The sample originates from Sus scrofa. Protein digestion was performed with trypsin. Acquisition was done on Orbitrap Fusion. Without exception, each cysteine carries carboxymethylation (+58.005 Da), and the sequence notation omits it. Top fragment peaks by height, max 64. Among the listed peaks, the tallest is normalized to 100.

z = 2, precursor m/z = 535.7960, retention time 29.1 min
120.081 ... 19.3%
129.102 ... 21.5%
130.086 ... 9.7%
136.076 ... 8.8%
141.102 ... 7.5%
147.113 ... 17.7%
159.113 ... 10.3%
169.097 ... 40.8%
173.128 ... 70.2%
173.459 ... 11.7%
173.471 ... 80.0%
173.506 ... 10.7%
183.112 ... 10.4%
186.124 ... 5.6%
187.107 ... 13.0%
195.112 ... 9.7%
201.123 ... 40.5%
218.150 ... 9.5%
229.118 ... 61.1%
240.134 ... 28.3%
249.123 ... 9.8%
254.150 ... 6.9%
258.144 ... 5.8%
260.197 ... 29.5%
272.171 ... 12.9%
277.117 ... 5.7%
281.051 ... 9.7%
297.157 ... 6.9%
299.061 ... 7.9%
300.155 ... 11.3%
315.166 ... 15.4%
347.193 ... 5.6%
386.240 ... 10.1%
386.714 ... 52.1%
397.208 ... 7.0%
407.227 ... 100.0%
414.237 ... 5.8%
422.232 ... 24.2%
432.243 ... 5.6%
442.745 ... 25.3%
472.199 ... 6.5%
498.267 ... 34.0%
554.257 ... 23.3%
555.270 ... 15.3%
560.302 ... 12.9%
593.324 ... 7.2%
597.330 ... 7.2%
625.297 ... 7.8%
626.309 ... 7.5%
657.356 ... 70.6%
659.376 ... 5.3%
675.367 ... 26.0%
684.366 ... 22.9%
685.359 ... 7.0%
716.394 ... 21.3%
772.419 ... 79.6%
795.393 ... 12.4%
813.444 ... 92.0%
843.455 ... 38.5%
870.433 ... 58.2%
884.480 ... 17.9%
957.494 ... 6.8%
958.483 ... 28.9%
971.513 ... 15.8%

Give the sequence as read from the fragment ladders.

The neutral mass of the precursor (m/z 535.7960, 2+) is 1069.577 Da.

y ions in order from the C-terminus, measured from water plus a proton (19.018):
y1 147.113: +128.095 = K
y2 260.197: +113.084 = L/I
y4 432.243: +172.046 = maybe D + G; order not shown
y5 560.302: +128.059 = Q
y6 659.376: +99.074 = V
y7 716.394: +57.018 = G
y8 813.444: +97.050 = P
y9 884.480: +71.036 = A
y10 971.513: +87.033 = S
Intact peptide (MH+) less the final y ion: 99.07 = V

For the b series, read from the N-terminus and start from a proton (1.007):
b2 187.107: +186.100 = maybe S + V; order not shown
b3 258.144: +71.037 = A

That gives VSAPGVQ<gap 172.046>LK; these steps do not settle the rest. Read L as L or I.

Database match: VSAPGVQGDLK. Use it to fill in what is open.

172.046: GD, 172.048 by calculation
Whole peptide: calculated 1069.577 Da, measured 1069.577.

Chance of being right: 0.99
Fragment assignments:
147.113	y1
260.197	y2
432.243	y4
560.302	y5
659.376	y6
716.394	y7
813.444	y8
407.227	y8^2+
884.480	y9
442.745	y9^2+
971.513	y10
187.107	b2
258.144	b3
129.102	y1-H2O
130.086	y1-NH3
414.237	y4-H2O
169.097	b2-H2O
240.134	b3-H2O
159.113	a2
254.150	internal PGV
554.257	internal PGVQGD